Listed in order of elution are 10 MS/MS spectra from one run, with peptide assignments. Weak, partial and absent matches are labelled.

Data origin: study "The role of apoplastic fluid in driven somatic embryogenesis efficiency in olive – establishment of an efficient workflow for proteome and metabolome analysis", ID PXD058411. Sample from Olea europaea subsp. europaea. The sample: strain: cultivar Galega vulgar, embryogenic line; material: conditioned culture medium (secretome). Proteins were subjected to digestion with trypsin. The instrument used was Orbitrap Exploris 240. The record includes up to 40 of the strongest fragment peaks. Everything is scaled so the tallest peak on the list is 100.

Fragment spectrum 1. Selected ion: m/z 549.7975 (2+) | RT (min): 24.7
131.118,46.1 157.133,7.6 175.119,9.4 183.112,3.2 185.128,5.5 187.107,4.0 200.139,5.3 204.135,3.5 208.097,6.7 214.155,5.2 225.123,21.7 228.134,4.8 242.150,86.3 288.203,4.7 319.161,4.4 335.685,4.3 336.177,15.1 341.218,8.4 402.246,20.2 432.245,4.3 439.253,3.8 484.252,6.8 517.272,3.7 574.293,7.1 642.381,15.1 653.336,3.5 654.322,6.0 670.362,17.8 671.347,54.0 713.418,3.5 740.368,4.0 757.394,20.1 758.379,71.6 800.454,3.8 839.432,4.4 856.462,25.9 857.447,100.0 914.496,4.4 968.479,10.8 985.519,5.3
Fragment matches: 175.119 [y1], 187.107 [internal-VS], 200.139 [internal-QV-CO], 214.155 [a2], 225.123 [b2-NH3], 228.134 [internal-QV], 242.150 [b2], 288.203 [y2], 336.177 [y6++], 341.218 [b3], 402.246 [y3], 484.252 [y9-H2O++], 517.272 [y4], 574.293 [y5], 654.322 [y6-NH3], 671.347 [y6], 740.368 [y7-H2O], 758.379 [y7], 839.432 [y8-H2O], 857.447 [y8], 968.479 [y9-NH3]
Matches:
  LQVSPGN(deam)NLR (prob. 95%)
Intensity explained: 71%

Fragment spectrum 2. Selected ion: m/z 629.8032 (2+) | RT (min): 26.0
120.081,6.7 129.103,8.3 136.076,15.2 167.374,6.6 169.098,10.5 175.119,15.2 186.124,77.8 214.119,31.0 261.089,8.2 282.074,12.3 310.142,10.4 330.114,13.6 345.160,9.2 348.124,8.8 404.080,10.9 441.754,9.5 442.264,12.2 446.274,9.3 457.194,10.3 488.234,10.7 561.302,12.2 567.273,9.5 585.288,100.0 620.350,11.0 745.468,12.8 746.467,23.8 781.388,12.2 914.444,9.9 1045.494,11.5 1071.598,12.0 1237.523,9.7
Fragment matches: 129.103 [y1-H2O], 186.124 [a2], 214.119 [b2], 261.089 [internal-ME], 310.142 [internal-PPD], 330.114 [internal-MES-H2O], 345.160 [b3], 348.124 [internal-MES], 488.234 [y4], 567.273 [y5-H2O], 585.288 [y5], 914.444 [y8], 1045.494 [y9]
Matches:
  NVMESIPPDEK (prob. 80%)
  another sequence or form (prob. 20%)

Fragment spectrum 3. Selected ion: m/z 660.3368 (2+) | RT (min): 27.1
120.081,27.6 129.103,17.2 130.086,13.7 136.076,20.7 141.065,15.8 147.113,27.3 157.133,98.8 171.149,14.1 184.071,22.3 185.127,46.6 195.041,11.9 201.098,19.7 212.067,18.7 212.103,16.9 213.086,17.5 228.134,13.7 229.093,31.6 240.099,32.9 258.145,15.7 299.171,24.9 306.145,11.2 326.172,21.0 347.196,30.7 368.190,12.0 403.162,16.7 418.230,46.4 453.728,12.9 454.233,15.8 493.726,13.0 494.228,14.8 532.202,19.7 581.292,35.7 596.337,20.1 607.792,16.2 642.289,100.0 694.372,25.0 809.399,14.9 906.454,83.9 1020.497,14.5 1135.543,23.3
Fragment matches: 129.103 [y1-H2O], 130.086 [y1-NH3], 136.076 [Y immonium], 147.113 [y1], 157.133 [a2], 185.127 [b2], 201.098 [internal-NN-CO], 212.103 [internal-NP], 213.086 [internal-PD], 228.134 [internal-LN], 229.093 [internal-NN], 258.145 [y2-H2O], 299.171 [b3], 306.145 [internal-YAA], 326.172 [internal-PDL], 347.196 [y3], 418.230 [y4], 453.728 [y8++], 454.233 [y8++ 13C], 581.292 [y5], 694.372 [y6], 809.399 [y7], 906.454 [y8], 1020.497 [y9]
Matches:
  ALNNPDLYAAEK isolated at M+1 (prob. 99%)
Intensity explained: 64%

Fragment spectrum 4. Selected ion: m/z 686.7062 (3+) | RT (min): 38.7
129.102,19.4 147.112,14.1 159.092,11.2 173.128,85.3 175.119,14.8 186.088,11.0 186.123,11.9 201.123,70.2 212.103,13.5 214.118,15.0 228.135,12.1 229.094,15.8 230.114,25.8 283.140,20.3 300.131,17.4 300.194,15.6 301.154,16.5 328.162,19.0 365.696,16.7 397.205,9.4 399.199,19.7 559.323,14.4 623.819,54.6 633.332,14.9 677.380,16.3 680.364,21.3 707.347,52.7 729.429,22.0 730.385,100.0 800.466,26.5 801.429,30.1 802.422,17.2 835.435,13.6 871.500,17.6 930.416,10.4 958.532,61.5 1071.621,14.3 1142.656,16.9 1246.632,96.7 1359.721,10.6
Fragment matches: 175.119 [y1], 680.364 [parent-H2O+++], 707.347 [b7]
Matches:
  GLNGAFFTVEQGKTYRLR isolated at M+1 (prob. 35%)
  another sequence or form (prob. 65%)

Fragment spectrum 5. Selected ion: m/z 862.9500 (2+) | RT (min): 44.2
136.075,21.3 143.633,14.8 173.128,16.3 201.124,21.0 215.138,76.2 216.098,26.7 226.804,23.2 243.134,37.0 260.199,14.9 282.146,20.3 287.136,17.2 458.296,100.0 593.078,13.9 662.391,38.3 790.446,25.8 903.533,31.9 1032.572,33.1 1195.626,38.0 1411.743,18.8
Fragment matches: 136.075 [Y immonium], 215.138 [a2], 216.098 [internal-SQ], 243.134 [b2], 260.199 [y2], 287.136 [internal-ASQ], 458.296 [y4], 662.391 [y6], 790.446 [y7], 903.533 [y8], 1032.572 [y9], 1195.626 [y10]
Matches:
  ELASQYEIQGFPTIK isolated at M+1 (prob. 99%)
Intensity explained: 78%

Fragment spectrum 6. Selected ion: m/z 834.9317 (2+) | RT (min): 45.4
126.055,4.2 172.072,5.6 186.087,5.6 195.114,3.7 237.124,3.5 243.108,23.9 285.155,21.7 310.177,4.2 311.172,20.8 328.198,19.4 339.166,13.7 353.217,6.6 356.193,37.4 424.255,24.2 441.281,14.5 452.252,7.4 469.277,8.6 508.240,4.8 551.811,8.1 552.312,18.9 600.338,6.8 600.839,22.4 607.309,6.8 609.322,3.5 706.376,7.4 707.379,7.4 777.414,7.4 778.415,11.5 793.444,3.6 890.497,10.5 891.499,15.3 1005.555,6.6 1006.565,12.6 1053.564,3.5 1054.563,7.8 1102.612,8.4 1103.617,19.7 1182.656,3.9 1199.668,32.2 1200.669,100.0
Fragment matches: -
Matches:
  GLFQSDAALLTSSTTR isolated at M+1 (prob. 45%)
  NAIGIPEFARYFNR isolated at M+1 (prob. 15%)
  another sequence or form (prob. 40%)
Another sequence also explains some of the peaks.

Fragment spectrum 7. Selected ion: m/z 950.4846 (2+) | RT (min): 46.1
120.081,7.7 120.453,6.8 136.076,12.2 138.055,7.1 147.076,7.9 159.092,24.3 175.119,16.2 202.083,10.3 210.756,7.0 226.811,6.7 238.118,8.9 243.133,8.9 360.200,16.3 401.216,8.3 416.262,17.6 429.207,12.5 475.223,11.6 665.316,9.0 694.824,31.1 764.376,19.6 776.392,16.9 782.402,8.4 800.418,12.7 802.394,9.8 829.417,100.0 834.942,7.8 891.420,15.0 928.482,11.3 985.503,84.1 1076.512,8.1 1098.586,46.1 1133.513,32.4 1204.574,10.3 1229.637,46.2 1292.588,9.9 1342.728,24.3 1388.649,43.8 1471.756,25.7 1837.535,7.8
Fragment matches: 175.119 [y1], 202.083 [b3], 243.133 [internal-IE], 401.216 [a5], 416.262 [y3], 429.207 [b5], 829.417 [y7], 928.482 [y8], 985.503 [y9], 1098.586 [y10], 1229.637 [y11], 1342.728 [y12], 1471.756 [y13]
Matches:
  GGSNIELMLGVPNSDLQR (prob. 99%)
Intensity explained: 53% | Cleavage: one end was not made by the enzyme

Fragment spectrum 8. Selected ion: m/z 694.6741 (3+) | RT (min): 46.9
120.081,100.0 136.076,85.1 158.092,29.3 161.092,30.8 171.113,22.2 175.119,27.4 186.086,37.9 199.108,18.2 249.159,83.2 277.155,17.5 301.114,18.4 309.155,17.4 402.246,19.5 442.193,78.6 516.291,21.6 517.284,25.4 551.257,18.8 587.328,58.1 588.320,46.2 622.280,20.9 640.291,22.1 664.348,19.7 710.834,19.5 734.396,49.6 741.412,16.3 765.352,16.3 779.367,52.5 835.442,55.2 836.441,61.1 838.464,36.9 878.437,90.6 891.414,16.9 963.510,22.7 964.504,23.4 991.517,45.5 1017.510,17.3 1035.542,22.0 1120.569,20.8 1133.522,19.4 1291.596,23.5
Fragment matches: 120.081 [F immonium], 136.076 [Y immonium], 158.092 [y1-NH3], 171.113 [internal-PT-CO], 175.119 [y1], 186.086 [internal-AN], 199.108 [internal-PT], 249.159 [a2], 277.155 [b2], 402.246 [y3], 442.193 [internal-PTQD], 516.291 [y4], 587.328 [y5], 640.291 [internal-PTQDPT], 734.396 [y6], 835.442 [y7], 836.441 [y7 13C], 963.510 [y8], 1017.510 [y9-NH3]
Matches:
  LYPTQDPTMAQTFANNLR isolated at M+1 (prob. 70%)
  LYPTQDPTMAQ(deam)TFANNLR (prob. 10%)
  LYPTQ(deam)DPTMAQTFANNLR (prob. 10%)

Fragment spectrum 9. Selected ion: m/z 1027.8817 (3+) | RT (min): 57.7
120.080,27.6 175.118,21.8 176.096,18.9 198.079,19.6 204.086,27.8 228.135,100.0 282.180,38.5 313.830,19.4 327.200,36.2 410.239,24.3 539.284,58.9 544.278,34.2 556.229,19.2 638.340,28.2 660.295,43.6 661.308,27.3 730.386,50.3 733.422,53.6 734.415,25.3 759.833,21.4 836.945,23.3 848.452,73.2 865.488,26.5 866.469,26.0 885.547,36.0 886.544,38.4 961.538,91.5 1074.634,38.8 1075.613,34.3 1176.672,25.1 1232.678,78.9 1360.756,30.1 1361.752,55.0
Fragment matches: 120.080 [F immonium], 175.118 [y1], 228.135 [b2], 282.180 [internal-PIA], 327.200 [b3], 410.239 [internal-PIAQ], 539.284 [internal-PIAQE], 544.278 [internal-PLAFD], 733.422 [y7], 836.945 [y17++], 848.452 [y8], 865.488 [b8], 961.538 [y9], 1074.634 [y10], 1075.613 [b10], 1232.678 [y12], 1360.756 [y14], 1361.752 [y14 13C]
Matches:
  VQVPIAQEPLAFDPNTGAGTIIDSGTVITR isolated at M+1 (prob. 90%)
Intensity explained: 67%

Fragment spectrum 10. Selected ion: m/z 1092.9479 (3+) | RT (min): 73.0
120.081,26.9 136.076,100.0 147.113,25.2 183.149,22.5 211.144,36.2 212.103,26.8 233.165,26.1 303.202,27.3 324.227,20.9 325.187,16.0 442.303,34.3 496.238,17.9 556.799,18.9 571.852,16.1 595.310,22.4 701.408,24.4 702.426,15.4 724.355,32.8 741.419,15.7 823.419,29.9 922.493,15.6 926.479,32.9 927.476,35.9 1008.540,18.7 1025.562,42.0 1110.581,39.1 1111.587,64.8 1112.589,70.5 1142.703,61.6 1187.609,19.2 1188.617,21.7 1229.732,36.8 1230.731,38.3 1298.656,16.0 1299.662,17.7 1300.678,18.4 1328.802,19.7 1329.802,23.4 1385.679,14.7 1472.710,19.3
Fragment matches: 120.081 [F immonium], 147.113 [y1], 325.187 [internal-QVP], 442.303 [y4], 496.238 [internal-PSPDV], 571.852 [y10++], 595.310 [internal-PSPDVV], 701.408 [internal-PPFVFL], 741.419 [b7], 1008.540 [b10-NH3], 1025.562 [b10], 1142.703 [y10], 1229.732 [y11], 1230.731 [y11 13C], 1328.802 [y12], 1329.802 [y12 13C]
Matches:
  IVETLNAGQVPSPDVVEVVVSPPFVFLPVVK isolated at M+2 (prob. 65%)
  IVETLNAGQ(deam)VPSPDVVEVVVSPPFVFLPVVK isolated at M+1 (prob. 20%)
  another sequence or form (prob. 15%)
A deamidated peptide is hard to tell from a heavier isotope of the unmodified one.